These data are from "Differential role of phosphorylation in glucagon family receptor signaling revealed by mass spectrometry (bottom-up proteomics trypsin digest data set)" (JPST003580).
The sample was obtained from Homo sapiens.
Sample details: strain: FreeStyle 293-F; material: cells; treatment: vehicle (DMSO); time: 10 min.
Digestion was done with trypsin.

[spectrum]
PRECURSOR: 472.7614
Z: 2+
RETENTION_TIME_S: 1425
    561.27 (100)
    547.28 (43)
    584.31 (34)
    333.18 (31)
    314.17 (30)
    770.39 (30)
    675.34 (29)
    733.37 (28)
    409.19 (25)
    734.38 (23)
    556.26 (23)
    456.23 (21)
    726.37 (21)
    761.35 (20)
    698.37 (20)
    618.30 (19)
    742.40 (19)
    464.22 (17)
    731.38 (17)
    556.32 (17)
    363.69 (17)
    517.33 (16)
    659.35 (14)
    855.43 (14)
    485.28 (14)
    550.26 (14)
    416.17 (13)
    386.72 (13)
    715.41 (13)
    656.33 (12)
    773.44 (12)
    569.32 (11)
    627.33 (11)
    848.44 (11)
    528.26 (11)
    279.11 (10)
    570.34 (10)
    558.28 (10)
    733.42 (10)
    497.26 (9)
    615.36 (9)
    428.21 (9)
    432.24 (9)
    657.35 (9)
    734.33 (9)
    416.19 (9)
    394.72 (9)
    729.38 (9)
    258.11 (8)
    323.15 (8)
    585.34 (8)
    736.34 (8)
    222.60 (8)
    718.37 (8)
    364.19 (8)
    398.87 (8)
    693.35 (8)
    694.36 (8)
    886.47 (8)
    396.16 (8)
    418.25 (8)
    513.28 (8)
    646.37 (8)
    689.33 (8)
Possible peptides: {"(cam)-RLGEAWR": "moderate, 80%"}
Observed mass: 943.508 Da
What each peak is:
258.11 int GEA
432.24 y3
485.28 a4
513.28 b4
556.32 a5
561.27 y4
584.31 b5
618.30 y5
731.38 y6
770.39 b6